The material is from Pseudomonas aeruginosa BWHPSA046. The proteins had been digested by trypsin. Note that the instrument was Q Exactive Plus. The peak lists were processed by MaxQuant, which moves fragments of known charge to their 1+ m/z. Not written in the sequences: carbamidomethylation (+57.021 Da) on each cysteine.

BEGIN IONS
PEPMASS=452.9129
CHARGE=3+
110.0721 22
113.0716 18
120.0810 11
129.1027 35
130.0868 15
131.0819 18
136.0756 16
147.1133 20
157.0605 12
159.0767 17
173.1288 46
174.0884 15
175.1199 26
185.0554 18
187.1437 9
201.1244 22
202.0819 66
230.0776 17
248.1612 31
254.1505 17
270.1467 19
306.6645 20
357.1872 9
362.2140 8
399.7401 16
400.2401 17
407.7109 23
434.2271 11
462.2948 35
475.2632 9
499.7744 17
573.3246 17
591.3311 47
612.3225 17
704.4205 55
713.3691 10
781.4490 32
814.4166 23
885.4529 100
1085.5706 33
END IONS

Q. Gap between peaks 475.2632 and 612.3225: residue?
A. The interval measures 137.0593 and matches histidine (H), residue mass 137.0589.

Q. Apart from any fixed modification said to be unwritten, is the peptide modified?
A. No modification to report.

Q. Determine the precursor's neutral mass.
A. 1355.717 Da, found by subtracting 1.00728 from the m/z and multiplying the difference by 3.

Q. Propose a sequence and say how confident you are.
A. {"GTLSIATTHTQAR": "firm, 99%"}

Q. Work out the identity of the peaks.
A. 110.0721 [imm. H], 131.0819 [a2], 159.0767 [b2], 175.1199 [y1], 254.1505 [b3-H2O], 306.6645 [y5 2+], 357.1872 [y6 2+], 407.7109 [y7 2+], 434.2271 [y8-H2O 2+], 475.2632 [y4], 499.7744 [y9 2+], 612.3225 [y5], 713.3691 [y6], 814.4166 [y7], 885.4529 [y8], 1085.5706 [y10]

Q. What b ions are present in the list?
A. b2.